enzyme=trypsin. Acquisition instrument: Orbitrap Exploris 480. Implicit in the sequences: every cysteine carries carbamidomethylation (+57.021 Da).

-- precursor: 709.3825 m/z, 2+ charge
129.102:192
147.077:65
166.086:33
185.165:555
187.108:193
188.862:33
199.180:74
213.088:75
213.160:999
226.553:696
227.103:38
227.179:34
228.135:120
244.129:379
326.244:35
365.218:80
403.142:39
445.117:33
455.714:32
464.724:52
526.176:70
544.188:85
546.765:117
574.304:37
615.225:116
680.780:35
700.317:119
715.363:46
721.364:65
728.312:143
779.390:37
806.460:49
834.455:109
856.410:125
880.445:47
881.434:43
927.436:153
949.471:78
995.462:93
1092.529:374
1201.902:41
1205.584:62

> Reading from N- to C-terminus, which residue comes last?
It is phenylalanine (F).

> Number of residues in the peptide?
13 residues.

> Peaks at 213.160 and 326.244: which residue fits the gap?
Delta = 113.084; match: leucine or isoleucine (L/I) (residue mass 113.084).

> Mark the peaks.
166.09	y1
365.22	y3
880.45	y8
995.46	y9
1092.53	y10
546.77	y10++
1205.58	y11
213.16	b2
326.24	b3
185.17	a2
213.09	int PD
544.19	int PDSED
615.23	int PDSEDA

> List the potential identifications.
{"IVIPDSEDALKAF": "99%"}